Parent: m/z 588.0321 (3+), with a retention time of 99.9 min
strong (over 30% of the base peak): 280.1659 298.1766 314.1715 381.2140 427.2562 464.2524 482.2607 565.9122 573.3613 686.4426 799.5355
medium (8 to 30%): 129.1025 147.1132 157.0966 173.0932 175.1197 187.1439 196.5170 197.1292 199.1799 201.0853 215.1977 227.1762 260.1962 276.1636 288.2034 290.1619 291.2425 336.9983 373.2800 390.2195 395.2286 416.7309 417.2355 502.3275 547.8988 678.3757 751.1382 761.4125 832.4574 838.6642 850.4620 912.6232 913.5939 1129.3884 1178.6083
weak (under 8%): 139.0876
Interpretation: PSPLSPVTALILAEILK (98%)
Mods: none
Monoisotopic mass: 1761.0652 Da
Precursor error: +5.3 ppm
Intensity explained: 63%
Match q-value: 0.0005
Order not shown by the fragments: P1-L4, P6-V7, T8-A9
Ions assigned:
mz,ion
129.10,y1-H2O
147.11,y1
157.10,a2
173.09,TA internal
187.14,y3 2+
197.13,PV internal
199.18,LI-CO internal
201.09,AE internal
227.18,LI internal
260.20,y2
280.17,SPL-H2O internal
298.18,SPL internal
314.17,LAE internal
373.28,y3
395.23,b4
427.26,ILAE internal
464.25,b5-H2O
482.26,b5
502.33,y4
573.36,y5
678.38,b7
686.44,y6
761.41,b8-H2O
799.54,y7
832.46,b9-H2O
850.46,b9
912.62,y8

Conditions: For digestion, trypsin was used. Fragmentation type: HCD.